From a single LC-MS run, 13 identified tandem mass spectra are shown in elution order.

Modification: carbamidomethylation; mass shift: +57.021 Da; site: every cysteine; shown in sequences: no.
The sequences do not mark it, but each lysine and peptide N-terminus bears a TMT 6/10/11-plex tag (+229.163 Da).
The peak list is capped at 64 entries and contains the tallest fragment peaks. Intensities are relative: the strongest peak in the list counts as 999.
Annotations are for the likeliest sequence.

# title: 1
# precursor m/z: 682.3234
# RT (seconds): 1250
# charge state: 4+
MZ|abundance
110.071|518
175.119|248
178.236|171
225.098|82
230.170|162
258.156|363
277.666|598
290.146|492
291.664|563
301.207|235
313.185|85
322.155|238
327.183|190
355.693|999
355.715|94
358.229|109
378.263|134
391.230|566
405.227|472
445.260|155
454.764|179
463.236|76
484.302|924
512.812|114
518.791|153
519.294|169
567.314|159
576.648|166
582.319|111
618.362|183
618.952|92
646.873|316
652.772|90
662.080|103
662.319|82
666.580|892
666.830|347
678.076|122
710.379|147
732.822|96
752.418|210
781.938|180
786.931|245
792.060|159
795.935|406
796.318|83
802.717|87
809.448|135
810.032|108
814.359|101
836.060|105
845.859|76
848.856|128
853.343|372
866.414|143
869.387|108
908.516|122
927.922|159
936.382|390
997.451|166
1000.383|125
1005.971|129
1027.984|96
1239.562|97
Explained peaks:
y1+ +R: 175.119
y2+ +M[+15.9949]: 322.155
y13++: 845.859
b1+ +Q: 358.229
b2+ +S: 445.260
b3+ +H: 582.319
b3++: 291.664
b4++ +A: 327.183
b5+ +G: 710.379
b5++: 355.693
b6+ +V: 809.448
b6++: 405.227
b7+ +V: 908.516
b7++: 454.764
b8++ +Q: 518.791
y2-CH4SO+: 258.156
y7-CH4SO+: 866.414
y8-CH4SO+: 997.451
y10-CH4SO+: 1239.562
immonium H: 110.071
intact tag: 230.170
b8++ isotope: 519.294
Peptide call: QSHAGVVQYSHNQMQEHVDM[+15.9949]R 95%

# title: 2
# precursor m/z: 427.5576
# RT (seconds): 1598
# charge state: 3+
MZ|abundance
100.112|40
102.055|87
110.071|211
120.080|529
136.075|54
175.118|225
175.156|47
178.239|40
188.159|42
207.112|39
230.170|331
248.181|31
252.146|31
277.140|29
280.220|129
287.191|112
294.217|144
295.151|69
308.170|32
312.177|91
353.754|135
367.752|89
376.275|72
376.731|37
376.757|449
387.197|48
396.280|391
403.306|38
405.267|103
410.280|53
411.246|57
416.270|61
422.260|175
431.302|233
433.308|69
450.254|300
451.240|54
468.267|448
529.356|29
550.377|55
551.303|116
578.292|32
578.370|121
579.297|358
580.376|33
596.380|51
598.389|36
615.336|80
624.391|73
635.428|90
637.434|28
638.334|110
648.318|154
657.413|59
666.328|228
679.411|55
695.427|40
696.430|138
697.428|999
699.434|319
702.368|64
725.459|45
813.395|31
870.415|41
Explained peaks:
y1+ +R: 175.118
y2+ +H: 312.177
y3+ +V: 411.246
y4+ +G: 468.267
y5+ +F: 615.336
y5++: 308.170
y6+ +S: 702.368
b1+ +G: 287.191
b2+ +Y: 450.254
b3+ +E: 579.297
b4+ +S: 666.328
b5+ +F: 813.395
b6+ +G: 870.415
y2-NH3+: 295.151
y4-NH3+: 451.240
b4-H2O+: 648.318
a2+: 422.260
a3+: 551.303
a4+: 638.334
immonium E: 102.055
immonium H: 110.071
immonium F: 120.080
immonium Y: 136.075
intact tag: 230.170
Peptide call: GYESFGVHR 99%

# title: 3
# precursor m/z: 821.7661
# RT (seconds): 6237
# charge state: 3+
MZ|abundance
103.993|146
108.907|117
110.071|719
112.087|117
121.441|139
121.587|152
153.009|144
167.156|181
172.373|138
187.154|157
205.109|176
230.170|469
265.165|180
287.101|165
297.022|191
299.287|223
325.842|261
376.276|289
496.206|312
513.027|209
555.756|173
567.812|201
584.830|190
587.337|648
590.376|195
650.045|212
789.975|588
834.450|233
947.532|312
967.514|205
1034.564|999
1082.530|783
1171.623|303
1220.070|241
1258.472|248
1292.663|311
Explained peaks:
y7+: 834.450
y8+ +L: 947.532
y9+ +S: 1034.564
y10+ +H: 1171.623
b3+ +TQQ: 587.337
b7+: 967.514
b8+ +D: 1082.530
b10+ +PL: 1292.663
internal-PPADD: 496.206
immonium H: 110.071
immonium R-NH3: 112.087
intact tag: 230.170
Peptide call: TQQPPADDPLHSLTYGQLPR 90%

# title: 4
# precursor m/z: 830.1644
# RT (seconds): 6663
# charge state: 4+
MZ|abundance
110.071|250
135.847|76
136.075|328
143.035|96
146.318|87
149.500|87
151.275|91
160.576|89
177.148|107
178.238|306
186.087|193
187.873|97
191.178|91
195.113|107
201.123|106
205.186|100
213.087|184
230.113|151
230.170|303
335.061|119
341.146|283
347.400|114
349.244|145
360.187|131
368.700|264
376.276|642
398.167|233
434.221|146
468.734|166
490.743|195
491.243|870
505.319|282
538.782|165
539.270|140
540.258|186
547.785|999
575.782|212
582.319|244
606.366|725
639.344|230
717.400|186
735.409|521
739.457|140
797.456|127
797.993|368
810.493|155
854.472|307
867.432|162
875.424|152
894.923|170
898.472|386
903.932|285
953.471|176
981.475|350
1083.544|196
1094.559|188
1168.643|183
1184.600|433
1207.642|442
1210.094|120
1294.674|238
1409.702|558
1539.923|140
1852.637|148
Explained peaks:
y1+ +K: 376.276
y2+ +E: 505.319
y3+ +T: 606.366
y4+ +E: 735.409
y5+ +Y: 898.472
y7+ +GQ: 1083.544
y8+ +T: 1184.600
b3+ +HSQ: 582.319
b4+ +G: 639.344
b5++ +P: 368.700
b6+ +M: 867.432
b6++: 434.221
b7+ +N: 981.475
b7++: 491.243
b8+ +L: 1094.559
b8++: 547.785
b9+ +L: 1207.642
b10+ +S: 1294.674
b11+ +D: 1409.702
b14++ +PDQ: 875.424
b15++ +G: 903.932
b16++ +V: 953.471
y4-H2O+: 717.400
b5-NH3++: 360.187
b8-H2O++: 538.782
b8-NH3++: 539.270
b15-H2O++: 894.923
internal-QG: 186.087
internal-LS: 201.123
internal-DP: 213.087
internal-PDQ: 341.146
internal-PDQG: 398.167
immonium H: 110.071
immonium Y: 136.075
intact tag: 230.170
Peptide call: HSQGPMNLLSDPDQGVEVTGQYETEK 99%

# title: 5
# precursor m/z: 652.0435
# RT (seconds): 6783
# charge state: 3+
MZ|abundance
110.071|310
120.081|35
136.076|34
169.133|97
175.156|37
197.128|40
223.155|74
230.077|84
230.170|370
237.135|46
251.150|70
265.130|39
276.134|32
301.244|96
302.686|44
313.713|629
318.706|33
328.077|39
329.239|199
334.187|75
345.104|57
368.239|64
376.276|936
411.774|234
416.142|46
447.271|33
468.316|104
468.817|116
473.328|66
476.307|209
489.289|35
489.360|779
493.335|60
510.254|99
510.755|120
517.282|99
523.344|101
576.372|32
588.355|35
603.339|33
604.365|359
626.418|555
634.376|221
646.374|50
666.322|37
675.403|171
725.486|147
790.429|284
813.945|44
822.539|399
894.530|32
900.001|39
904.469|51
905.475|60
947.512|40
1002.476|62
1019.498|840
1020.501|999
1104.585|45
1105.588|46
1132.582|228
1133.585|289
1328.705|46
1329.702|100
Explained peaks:
y1+ +K: 376.276
y2+ +L: 489.360
y3+ +H: 626.418
y3++: 313.713
y4+ +V: 725.486
y5+ +P: 822.539
y5++: 411.774
y6++ +L: 468.316
b1+ +V: 329.239
b2+ +F: 476.307
b3+ +Q: 604.365
b4+ +A: 675.403
b5+ +D: 790.429
b6+ +N: 904.469
b7+ +D: 1019.498
b8+ +L: 1132.582
b10+ +PV: 1328.705
b7-NH3+: 1002.476
a1+: 301.244
a3+: 576.372
a8+: 1104.585
precursor-NH3+++: 646.374
internal-PV-CO: 169.133
internal-PV: 197.128
internal-HL-CO: 223.155
internal-DN: 230.077
internal-VH: 237.135
internal-HL: 251.150
internal-FQ: 276.134
internal-PVH: 334.187
internal-DND: 345.104
internal-ADND: 416.142
internal-LPVH: 447.271
immonium H: 110.071
immonium F: 120.081
intact tag: 230.170
y6++ isotope: 468.817
b7+ isotope: 1020.501
a8+ isotope: 1105.588
b8+ isotope: 1133.585
Peptide call: VFQADNDLPVHLK 99%

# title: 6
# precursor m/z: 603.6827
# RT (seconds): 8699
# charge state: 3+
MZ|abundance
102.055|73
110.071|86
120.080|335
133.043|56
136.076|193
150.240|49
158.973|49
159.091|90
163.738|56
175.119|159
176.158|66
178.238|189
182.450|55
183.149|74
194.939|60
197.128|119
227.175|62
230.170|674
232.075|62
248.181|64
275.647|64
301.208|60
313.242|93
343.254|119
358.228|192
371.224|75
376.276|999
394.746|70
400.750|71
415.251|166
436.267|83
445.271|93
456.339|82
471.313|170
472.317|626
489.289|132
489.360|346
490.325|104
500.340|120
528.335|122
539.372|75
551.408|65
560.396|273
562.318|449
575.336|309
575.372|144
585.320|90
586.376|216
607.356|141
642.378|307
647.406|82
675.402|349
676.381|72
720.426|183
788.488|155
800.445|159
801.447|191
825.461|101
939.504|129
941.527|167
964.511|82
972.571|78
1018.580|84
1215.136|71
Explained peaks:
y1+ +K: 376.276
y2+ +L: 489.360
y3+ +A: 560.396
y4+ +C: 720.426
b3+ +FAN: 562.318
b4+ +I: 675.402
b5+ +L: 788.488
b7+ +TE: 1018.580
a4+: 647.406
immonium E: 102.055
immonium F: 120.080
immonium C(cam): 133.043
intact tag: 230.170
Peptide call: FANILTEACALK 99%
Likely interfering peptide: ANINVENAFFTLAR/3 at m/z 603.67, with y1+ 175.119, b2+ 415.251, b3+ 528.335, y5+ 607.356, b4+ 642.378, y7+ 825.461, y8+ 939.504

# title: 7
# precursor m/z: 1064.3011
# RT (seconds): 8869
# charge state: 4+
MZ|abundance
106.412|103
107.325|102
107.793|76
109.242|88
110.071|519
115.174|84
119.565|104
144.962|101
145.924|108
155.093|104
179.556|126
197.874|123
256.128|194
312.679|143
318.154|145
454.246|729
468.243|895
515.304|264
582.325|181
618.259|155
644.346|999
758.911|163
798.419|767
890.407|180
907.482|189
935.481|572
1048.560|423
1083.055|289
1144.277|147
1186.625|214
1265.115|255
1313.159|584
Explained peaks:
y7+: 890.407
y16++: 1083.055
y20++: 1313.159
b3+ +DGI: 515.304
b4+ +E: 644.346
b6+ +PG: 798.419
b7+ +H: 935.481
b7++: 468.243
b8+ +I: 1048.560
b13++: 758.911
a7+: 907.482
internal-PGT: 256.128
internal-PGTVNI: 582.325
immonium H: 110.071
Peptide call: DGIEPGHIPGTVNIPFTDFLTQEGLEKSPEEICR 90%

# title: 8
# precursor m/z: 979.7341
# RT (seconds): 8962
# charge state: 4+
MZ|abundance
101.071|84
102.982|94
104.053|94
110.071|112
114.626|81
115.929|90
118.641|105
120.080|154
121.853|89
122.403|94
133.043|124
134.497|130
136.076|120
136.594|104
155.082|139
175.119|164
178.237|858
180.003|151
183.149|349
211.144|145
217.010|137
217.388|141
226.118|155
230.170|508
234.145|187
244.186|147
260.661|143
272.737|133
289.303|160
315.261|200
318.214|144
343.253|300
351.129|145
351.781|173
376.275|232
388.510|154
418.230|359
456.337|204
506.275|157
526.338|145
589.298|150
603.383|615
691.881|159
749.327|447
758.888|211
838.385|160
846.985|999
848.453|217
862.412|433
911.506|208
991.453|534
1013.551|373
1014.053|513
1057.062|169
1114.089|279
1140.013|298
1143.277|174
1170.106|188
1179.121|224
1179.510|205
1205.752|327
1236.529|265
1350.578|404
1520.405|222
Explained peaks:
y1+ +R: 175.119
y8+: 1205.752
y8++: 603.383
y13++: 846.985
y14++ +E: 911.506
y16++ +GF: 1013.551
y17++ +S: 1057.062
y18++ +N: 1114.089
b3+ +NMN: 589.298
b4+ +C: 749.327
b5+ +I: 862.412
b6+ +E: 991.453
b8+ +MG: 1179.510
b9+ +G: 1236.529
b10+ +N: 1350.578
y19-NH3++: 1170.106
internal-PG: 155.082
internal-PL-CO: 183.149
internal-PL: 211.144
internal-PGA: 226.118
immonium M: 104.053
immonium F: 120.080
immonium C(cam): 133.043
immonium Y: 136.076
intact tag: 230.170
y16++ isotope: 1014.053
Peptide call: NMNCIEMGGNPLENSGFEPGAFDGLKLNYLR 90%

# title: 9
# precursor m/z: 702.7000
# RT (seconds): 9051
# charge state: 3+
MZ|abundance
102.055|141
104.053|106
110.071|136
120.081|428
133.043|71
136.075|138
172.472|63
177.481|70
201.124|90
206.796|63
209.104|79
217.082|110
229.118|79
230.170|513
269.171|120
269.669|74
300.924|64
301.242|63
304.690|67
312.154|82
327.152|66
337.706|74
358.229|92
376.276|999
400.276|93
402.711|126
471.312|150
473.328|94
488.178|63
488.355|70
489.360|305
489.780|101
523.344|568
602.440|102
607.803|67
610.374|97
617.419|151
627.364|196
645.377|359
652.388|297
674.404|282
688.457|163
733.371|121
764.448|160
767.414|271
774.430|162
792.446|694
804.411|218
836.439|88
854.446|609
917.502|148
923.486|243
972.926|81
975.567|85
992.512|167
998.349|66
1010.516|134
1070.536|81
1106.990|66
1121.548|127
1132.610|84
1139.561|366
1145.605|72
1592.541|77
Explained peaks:
y1+ +K: 376.276
y2+ +F: 523.344
y3+ +E: 652.388
y4+ +D: 767.414
y5+ +S: 854.446
b1+ +Q: 358.229
b2+ +I: 471.312
b4+ +SS: 645.377
b5+ +F: 792.446
b6+ +M: 923.486
b7+ +S: 1010.516
b8+ +E: 1139.561
y5-H2O+: 836.439
b4-H2O+: 627.364
b5-H2O+: 774.430
b7-H2O+: 992.512
b8-H2O+: 1121.548
a5+: 764.448
internal-IS: 201.124
internal-SE: 217.082
immonium E: 102.055
immonium M: 104.053
immonium F: 120.081
intact tag: 230.170
Peptide call: QISSFMSEISDEFK 99%

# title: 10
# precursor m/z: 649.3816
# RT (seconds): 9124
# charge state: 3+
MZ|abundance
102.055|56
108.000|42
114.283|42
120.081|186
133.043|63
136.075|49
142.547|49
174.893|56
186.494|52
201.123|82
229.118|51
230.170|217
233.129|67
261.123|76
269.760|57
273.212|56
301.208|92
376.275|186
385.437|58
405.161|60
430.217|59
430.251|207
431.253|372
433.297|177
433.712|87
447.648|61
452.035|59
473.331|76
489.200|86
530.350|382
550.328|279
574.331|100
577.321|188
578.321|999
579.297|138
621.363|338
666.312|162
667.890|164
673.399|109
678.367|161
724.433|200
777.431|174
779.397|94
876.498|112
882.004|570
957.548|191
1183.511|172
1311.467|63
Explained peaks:
y6+: 574.331
y7+ +V: 673.399
y11+: 957.548
b3+ +SFD: 579.297
b4+ +V: 678.367
b5+ +V: 777.431
b6+ +V: 876.498
immonium F: 120.081
intact tag: 230.170
Peptide call: SFDVVVIGGGIVGLASAR 90%

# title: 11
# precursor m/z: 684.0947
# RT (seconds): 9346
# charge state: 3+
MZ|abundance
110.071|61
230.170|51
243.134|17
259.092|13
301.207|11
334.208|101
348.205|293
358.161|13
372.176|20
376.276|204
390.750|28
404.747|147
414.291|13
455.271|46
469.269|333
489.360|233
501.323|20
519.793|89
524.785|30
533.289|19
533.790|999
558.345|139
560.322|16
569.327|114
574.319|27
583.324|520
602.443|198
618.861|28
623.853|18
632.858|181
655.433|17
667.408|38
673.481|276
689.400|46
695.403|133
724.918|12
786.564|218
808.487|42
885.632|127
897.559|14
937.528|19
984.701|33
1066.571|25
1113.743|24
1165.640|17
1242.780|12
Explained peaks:
y1+ +K: 376.276
y2+ +L: 489.360
y3+ +L: 602.443
y4+ +A: 673.481
y5+ +L: 786.564
y6+ +V: 885.632
y7+ +V: 984.701
y8+ +E: 1113.743
y9+ +E: 1242.780
b1+ +A: 301.207
b2+ +L: 414.291
b3+ +S: 501.323
b4+ +G: 558.345
b5+ +H: 695.403
b5++: 348.205
b6+ +L: 808.487
b6++: 404.747
b7+ +E: 937.528
b7++: 469.269
b8+ +E: 1066.571
b8++: 533.790
b9+ +V: 1165.640
b9++: 583.324
b10++ +V: 632.858
b11++ +L: 689.400
b12++ +A: 724.918
b8-H2O++: 524.785
b9-H2O++: 574.319
b10-H2O++: 623.853
a5+: 667.408
internal-LE: 243.134
internal-EE: 259.092
internal-EEV: 358.161
internal-LEE: 372.176
immonium H: 110.071
intact tag: 230.170
Peptide call: ALSGHLEEVVLALLK 99%

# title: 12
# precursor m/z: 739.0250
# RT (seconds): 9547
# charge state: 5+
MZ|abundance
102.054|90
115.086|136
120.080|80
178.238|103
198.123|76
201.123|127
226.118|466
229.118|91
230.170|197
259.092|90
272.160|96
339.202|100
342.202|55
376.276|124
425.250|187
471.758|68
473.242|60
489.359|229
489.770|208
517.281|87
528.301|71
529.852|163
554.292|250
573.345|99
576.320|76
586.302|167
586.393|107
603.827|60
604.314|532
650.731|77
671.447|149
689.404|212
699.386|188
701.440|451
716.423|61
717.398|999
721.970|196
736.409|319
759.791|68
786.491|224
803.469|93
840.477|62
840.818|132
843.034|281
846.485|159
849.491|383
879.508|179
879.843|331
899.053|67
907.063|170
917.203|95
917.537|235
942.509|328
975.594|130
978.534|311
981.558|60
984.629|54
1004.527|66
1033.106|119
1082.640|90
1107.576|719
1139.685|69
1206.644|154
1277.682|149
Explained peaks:
y1+ +K: 376.276
y2+ +L: 489.359
y4+ +PD: 701.440
y5++ +K: 529.852
y6++ +L: 586.393
y8++ +GL: 671.447
y9++ +T: 721.970
y10++ +E: 786.491
y11++ +I: 843.034
y12++ +Q: 907.063
y13++ +H: 975.594
y13+++: 650.731
y14++ +D: 1033.106
y15++ +V: 1082.640
y16+++ +I: 759.791
y17+++ +M: 803.469
y18+++ +E: 846.485
y19+++ +V: 879.508
y20+++ +L: 917.203
b3+ +EAS: 517.281
b4+ +S: 604.314
b5+ +L: 717.398
b7+ +PQ: 942.509
b4-H2O+: 586.302
b5-H2O+: 699.386
a4+: 576.320
a5+: 689.404
internal-PQ-CO: 198.123
internal-SL: 201.123
internal-PQ: 226.118
internal-VE: 229.118
internal-TGL: 272.160
internal-LPQ: 339.202
internal-LVE: 342.202
internal-LVEM: 473.242
immonium E: 102.054
intact tag: 230.170
y19+++ isotope: 879.843
y20+++ isotope: 917.537
Peptide call: EASSLPQLVEMIVDHQIETGLLKPDLK 99%

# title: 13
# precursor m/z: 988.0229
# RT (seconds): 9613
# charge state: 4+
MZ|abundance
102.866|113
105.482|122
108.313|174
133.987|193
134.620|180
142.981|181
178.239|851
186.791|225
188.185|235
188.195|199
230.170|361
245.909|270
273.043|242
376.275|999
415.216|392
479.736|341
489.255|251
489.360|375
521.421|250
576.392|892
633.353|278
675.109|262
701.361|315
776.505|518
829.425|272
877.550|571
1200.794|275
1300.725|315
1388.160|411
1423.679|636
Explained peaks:
y1+ +K: 376.275
y2+ +L: 489.360
y3+ +S: 576.392
y5+ +SL: 776.505
y6+ +T: 877.550
b4+: 701.361
b5+ +Q: 829.425
b24++: 1388.160
b25++ +A: 1423.679
intact tag: 230.170
Peptide call: DDLQQESTSTPSPSTAHVVETTAYALLTSLSLK 90%

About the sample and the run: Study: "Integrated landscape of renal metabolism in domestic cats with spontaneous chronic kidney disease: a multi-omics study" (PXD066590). Material from Felis catus was analysed. Recorded for this sample: material: kidney medulla. Enzyme: trypsin. Acquired on Orbitrap Fusion Lumos.